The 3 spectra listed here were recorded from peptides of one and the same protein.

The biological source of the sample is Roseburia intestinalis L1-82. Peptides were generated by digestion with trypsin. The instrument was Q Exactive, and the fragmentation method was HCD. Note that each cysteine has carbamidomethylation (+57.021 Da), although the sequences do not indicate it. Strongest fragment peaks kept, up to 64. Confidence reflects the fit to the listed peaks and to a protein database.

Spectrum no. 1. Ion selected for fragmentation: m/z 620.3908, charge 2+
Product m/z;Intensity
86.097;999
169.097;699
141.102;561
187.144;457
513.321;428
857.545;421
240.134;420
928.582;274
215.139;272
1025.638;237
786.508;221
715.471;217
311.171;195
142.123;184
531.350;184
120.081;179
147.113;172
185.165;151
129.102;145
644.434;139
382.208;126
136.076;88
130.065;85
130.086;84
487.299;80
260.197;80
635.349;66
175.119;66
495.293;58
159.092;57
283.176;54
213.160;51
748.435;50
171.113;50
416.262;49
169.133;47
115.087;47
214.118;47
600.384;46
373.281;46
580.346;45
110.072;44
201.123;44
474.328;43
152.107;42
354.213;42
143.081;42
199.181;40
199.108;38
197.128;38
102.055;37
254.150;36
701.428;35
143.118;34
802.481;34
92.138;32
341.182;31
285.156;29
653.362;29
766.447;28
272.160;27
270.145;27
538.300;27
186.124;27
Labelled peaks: {"86.097": "imm(L/I)", "115.087": "internal AA-CO", "129.102": "y_1-H2O", "130.086": "y_1-NH3", "141.102": "internal PA-CO", "143.081": "internal AA", "143.118": "internal LG-CO", "147.113": "y_1", "169.097": "internal PA", "171.113": "internal LG", "187.144": "a_2", "197.128": "b_2-H2O", "199.108": "internal TP", "214.118": "internal AAA", "215.139": "b_2", "240.134": "internal PAA", "254.150": "internal LGT-H2O", "260.197": "y_2", "270.145": "internal TPA", "272.160": "internal LGT", "285.156": "internal AAAA", "311.171": "internal PAAA", "341.182": "internal TPAA", "373.281": "y_3", "382.208": "internal PAAAA", "474.328": "y_4", "495.293": "internal PAAAAL", "513.321": "y_11²⁺", "531.350": "y_5", "644.434": "y_6", "715.471": "y_7", "748.435": "b_9-H2O", "766.447": "b_9", "786.508": "y_8", "857.545": "y_9", "928.582": "y_10", "1025.638": "y_11"}
Sequence: ITPAAAALGTLLK
Conf.: 0.99
Further peaks fit a co-eluting peptide: VLGGADTWATSTTIAGALR, 3+, precursor 621.00. Ions: y_1 175.119, b_2 213.160, y_4 416.262, y_5 487.299, y_6 600.384, y_7 701.428, y_8 802.481

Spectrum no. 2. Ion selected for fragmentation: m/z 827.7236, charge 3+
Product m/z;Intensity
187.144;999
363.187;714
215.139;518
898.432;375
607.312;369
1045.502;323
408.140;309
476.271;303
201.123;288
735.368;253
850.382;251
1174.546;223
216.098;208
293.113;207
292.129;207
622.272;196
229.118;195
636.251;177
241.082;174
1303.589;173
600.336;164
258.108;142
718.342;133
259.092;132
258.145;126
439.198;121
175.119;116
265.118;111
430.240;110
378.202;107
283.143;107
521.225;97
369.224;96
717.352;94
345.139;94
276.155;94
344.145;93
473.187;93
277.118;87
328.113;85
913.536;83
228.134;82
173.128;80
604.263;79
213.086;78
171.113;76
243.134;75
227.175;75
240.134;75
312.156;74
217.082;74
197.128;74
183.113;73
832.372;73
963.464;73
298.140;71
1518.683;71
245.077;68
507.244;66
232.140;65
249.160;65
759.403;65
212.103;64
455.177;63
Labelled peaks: {"173.128": "internal LS-CO", "183.113": "internal LS-H2O", "187.144": "a_2", "197.128": "b_2-H2O", "201.123": "internal LS", "215.139": "b_2", "216.098": "internal SQ", "217.082": "internal SE", "229.118": "internal DI", "241.082": "internal EE-H2O", "245.077": "internal ED", "258.108": "internal QE", "258.145": "y_2-H2O", "259.092": "internal EE", "265.118": "internal YE-CO", "276.155": "y_2", "277.118": "internal EF", "292.129": "internal YQ", "293.113": "internal YE", "344.145": "internal DID", "345.139": "internal SQE", "363.187": "y_3", "378.202": "b_3", "408.140": "internal YED", "439.198": "internal FYQ", "473.187": "internal EDID", "476.271": "y_4", "507.244": "b_4", "521.225": "internal LYED", "604.263": "b_5-H2O", "607.312": "y_5", "622.272": "b_5", "717.352": "b_6-H2O", "718.342": "y_6-NH3", "832.372": "b_7-H2O", "850.382": "b_7", "898.432": "y_7", "963.464": "b_8", "1045.502": "y_8", "1174.546": "y_9", "1303.589": "y_10", "1518.683": "y_12"}
Sequence: TLYEDIDLSQEEFYQMLSEK
Conf.: 0.99

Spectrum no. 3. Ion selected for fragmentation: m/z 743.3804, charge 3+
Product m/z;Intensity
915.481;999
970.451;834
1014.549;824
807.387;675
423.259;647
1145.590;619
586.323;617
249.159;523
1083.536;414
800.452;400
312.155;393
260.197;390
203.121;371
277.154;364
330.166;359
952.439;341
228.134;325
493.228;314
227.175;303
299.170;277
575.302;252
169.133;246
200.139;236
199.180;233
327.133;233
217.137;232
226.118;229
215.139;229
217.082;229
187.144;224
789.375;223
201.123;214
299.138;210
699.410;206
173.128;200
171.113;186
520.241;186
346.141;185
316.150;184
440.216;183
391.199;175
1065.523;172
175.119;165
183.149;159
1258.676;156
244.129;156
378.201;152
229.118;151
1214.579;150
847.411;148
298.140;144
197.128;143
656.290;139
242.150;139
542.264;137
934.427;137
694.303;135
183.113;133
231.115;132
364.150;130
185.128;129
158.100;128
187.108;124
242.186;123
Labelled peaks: {"173.128": "internal SI-CO", "183.113": "internal SI-H2O", "187.144": "internal TL-CO", "197.128": "internal TL-H2O", "201.123": "internal SI", "203.121": "internal MV-CO", "215.139": "internal TL", "217.082": "internal ES", "226.118": "b_2-H2O", "231.115": "internal MV", "242.186": "y_2-H2O", "244.129": "b_2", "249.159": "internal IY-CO", "260.197": "y_2", "277.154": "internal IY", "298.140": "internal VDT-H2O", "299.138": "internal YY-CO", "312.155": "internal DTL-H2O", "316.150": "internal VDT", "327.133": "internal YY", "330.166": "internal DTL", "346.141": "internal MVD", "364.150": "internal FES", "378.201": "internal TLY", "391.199": "b_3", "423.259": "y_3", "440.216": "internal LYY", "493.228": "internal DTLY", "520.241": "b_4", "586.323": "y_4", "694.303": "b_6", "699.410": "y_5", "789.375": "b_7-H2O", "800.452": "y_6", "807.387": "b_7", "915.481": "y_7", "952.439": "b_8-H2O", "970.451": "b_8", "1014.549": "y_8", "1065.523": "b_9-H2O", "1083.536": "b_9", "1145.590": "y_9", "1214.579": "b_10", "1258.676": "y_10"}
Sequence: DKFESSIYIMVDTLYYLK
Conf.: 0.99

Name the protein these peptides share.
DegV domain-containing protein (RIL182_01630, C7G7Z9).

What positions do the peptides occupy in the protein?
TLYEDIDLSQEEFYQMLSEK (37-56), DKFESSIYIMVDTLYYLK (149-166), ITPAAAALGTLLK (171-183).

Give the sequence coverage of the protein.
They account for 51 of the protein's 291 residues (18%).